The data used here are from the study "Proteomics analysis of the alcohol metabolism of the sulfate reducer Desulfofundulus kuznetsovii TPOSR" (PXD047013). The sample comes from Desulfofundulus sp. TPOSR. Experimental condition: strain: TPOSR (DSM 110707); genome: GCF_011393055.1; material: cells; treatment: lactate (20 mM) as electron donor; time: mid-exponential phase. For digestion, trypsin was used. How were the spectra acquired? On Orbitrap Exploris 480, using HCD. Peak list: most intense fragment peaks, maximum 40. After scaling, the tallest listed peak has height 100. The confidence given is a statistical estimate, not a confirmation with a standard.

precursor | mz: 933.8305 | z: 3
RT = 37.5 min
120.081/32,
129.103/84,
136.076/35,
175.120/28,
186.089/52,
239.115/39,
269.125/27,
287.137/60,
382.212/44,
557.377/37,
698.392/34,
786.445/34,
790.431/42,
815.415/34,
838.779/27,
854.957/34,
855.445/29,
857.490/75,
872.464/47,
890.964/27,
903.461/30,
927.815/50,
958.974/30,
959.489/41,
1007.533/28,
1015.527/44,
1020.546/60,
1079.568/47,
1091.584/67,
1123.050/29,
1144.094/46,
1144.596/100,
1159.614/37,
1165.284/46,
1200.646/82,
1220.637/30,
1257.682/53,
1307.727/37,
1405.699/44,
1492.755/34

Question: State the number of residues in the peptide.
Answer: The peptide has 26 residues.

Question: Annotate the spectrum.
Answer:
136.076	imm Y
175.120	y1
186.089	b2
269.125	b3-18
287.137	b3
382.212	b4-18
557.377	y5
786.445	y7
790.431	b15^2
815.415	y15^2
854.957	b16^2
857.490	y8
927.815	precursor-18^3
958.974	y18^2
1007.533	b19^2
1015.527	y19^2
1020.546	y9
1079.568	y20^2
1091.584	y10
1144.094	y21^2
1144.596	y21^2 iso1
1200.646	y22^2
1220.637	y11
1307.727	b12
1405.699	y13
1492.755	y14

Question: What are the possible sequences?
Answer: GQTIIEKILSSHSGQEAYANDIVVAR - confident

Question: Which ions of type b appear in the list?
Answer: b2, b3, b12, b15, b16 and b19.